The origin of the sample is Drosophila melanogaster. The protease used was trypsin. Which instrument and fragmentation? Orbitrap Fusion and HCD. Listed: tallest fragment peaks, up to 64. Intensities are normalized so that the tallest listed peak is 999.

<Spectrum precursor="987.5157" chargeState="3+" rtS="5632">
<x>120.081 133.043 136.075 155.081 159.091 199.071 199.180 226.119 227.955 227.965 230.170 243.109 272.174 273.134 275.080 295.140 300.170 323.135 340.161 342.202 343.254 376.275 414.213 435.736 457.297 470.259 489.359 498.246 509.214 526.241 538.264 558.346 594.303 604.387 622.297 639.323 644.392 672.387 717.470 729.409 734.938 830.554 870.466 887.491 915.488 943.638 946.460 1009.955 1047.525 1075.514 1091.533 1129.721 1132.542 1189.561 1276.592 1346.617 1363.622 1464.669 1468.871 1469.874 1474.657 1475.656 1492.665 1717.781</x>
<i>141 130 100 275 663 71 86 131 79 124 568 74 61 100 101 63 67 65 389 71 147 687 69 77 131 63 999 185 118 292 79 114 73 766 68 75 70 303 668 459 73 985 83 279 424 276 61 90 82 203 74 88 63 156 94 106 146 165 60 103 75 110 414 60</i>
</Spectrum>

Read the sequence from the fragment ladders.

For the precursor at m/z 987.5157 in charge state 3+, the neutral mass is 2959.525 Da.

y series from the C-terminal end, starting value H2O + H+ (19.018):
y1 376.275: +357.257 = K(+229.16)
y2 489.359: +113.084 = L/I
y3 604.387: +115.028 = D
y4 717.470: +113.083 = L/I
y5 830.554: +113.084 = L/I
y6 943.638: +113.084 = L/I
y7 1129.721: +186.083 = W
y ion 1468.871: +339.150 = a stretch that the mass alone does not identify
From: last y ion; to: whole peptide (MH+); difference: 1491.66 = a stretch that the mass alone does not identify

b ions: N-terminus first, starting mass one proton (1.007):
b1 343.254: +342.247 = L/I with the terminal +229.16
b2 457.297: +114.043 = N
b3 558.346: +101.049 = T
b4 672.387: +114.041 = N
b5 729.409: +57.022 = G
b6 915.488: +186.079 = W
b7 1075.514: +160.026 = C(+57.02)
b8 1132.542: +57.028 = G
b9 1189.561: +57.019 = G
b10 1276.592: +87.031 = S
b11 1363.622: +87.030 = S
b12 1492.665: +129.043 = E
b ion 1717.781: +225.116 = perhaps P + Q (order unknown)

Across the two ladders, b 1717.781 to the complement of y 1129.721: 114.04 = N

Partial sequence: [TMT6plex]-LNTNGWC[Carbamidomethyl]GGSSE(225.116 Da)NWLLLDLK[TMT6plex]. Each L may be isoleucine.

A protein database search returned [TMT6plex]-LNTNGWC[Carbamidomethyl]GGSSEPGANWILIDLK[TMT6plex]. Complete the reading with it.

225.116: PGA, 225.111 by calculation
Total: 2959.527 Da calculated, 2959.525 Da from the precursor.

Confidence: confident
Peak identities: 376.275 = y1 +K[TMT6plex], 489.359 = y2 +L, 604.387 = y3 +D, 717.470 = y4 +I, 830.554 = y5 +L, 943.638 = y6 +I, 1129.721 = y7 +W, 1468.871 = y11, 734.938 = y11++, 343.254 = b1 +[TMT6plex]-L, 457.297 = b2 +N, 558.346 = b3 +T, 672.387 = b4 +N, 729.409 = b5 +G, 915.488 = b6 +W, 1075.514 = b7 +C[Carbamidomethyl], 1132.542 = b8 +G, 1189.561 = b9 +G, 1276.592 = b10 +S, 1363.622 = b11 +S, 1492.665 = b12 +E, 1717.781 = b15 +PGA, 1474.657 = b12-H2O, 644.392 = a4, 887.491 = a6, 1047.525 = a7, 1464.669 = a12, 155.081 = int. PG, 226.119 = int. PGA, 243.109 = int. GAN, 272.174 = int. WI-CO, 275.080 = int. C[Carbamidomethyl]GG, 300.170 = int. WI, 340.161 = int. PGAN, 342.202 = int. LID, 414.213 = int. NWI, 526.241 = int. PGANW, 639.323 = int. PGANWI, 133.043 = imm(C(cam)), 159.091 = imm(W), 230.170 = intact tag, 1469.874 = y11 13C, 1475.656 = b12-H2O 13C